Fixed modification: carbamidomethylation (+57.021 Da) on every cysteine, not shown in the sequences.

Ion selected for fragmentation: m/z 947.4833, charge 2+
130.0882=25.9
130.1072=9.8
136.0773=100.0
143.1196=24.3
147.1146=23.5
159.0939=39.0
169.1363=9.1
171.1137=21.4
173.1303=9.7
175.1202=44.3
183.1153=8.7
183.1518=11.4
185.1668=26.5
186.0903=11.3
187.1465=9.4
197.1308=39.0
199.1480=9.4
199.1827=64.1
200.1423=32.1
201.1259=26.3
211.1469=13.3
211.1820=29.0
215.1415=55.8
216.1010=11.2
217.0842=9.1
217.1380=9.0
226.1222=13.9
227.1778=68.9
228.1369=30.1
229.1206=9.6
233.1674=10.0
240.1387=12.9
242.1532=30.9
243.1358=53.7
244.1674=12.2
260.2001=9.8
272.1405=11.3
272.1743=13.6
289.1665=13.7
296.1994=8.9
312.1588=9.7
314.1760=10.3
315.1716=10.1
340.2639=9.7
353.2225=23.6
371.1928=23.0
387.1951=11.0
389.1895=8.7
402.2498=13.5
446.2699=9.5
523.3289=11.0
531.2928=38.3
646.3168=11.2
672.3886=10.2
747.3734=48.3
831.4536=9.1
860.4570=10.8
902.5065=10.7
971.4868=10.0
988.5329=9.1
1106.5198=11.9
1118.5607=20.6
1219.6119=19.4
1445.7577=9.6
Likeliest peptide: no peptide assigned
Neutral mass: 1892.952 Da

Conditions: Material from Borreliella burgdorferi was analysed. Conditions of this sample: strain: B31; time: stationary phase; method: Q Exactive.